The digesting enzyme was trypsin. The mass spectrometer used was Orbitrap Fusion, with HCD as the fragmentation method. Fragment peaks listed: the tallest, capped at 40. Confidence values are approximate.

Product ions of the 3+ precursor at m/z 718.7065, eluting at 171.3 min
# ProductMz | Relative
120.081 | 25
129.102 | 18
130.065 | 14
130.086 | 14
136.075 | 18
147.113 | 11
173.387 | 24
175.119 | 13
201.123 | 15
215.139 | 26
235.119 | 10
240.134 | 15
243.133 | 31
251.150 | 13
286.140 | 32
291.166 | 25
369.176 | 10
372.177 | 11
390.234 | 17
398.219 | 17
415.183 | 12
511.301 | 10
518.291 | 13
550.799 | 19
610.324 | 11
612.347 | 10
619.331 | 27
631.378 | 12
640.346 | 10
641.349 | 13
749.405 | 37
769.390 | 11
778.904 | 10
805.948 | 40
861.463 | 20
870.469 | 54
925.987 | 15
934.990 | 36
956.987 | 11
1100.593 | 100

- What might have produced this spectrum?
  GDLEEIFLHPGESVIQVSGK
Confidence: 99%
Close rivals: none

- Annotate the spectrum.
  y1 at 147.113; y3 at 291.166; y4 at 390.234; y5 at 518.291; y6 at 631.378; y11 at 1100.593; y11^2+ at 550.799; y12^2+ at 619.331; y14^2+ at 749.405; y15^2+ at 805.948; y16^2+ at 870.469; y17^2+ at 934.990; b3 at 286.140; b4 at 415.183; y1-H2O at 129.102; y1-NH3 at 130.086; y12-H2O^2+ at 610.324; y16-H2O^2+ at 861.463; y17-H2O^2+ at 925.987; internal LE-CO at 215.139; internal HP at 235.119; internal LE at 243.133; internal LH at 251.150; internal LEE at 372.177; internal FLH at 398.219; internal IFLH at 511.301; imm(F) at 120.081

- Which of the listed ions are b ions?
  b3 and b4.

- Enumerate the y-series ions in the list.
  y1, y3, y4, y5, y6, y11, y12, y14, y15, y16 and y17.

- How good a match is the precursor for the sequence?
  The error is -1.3 ppm relative to the theoretical m/z of 718.7074.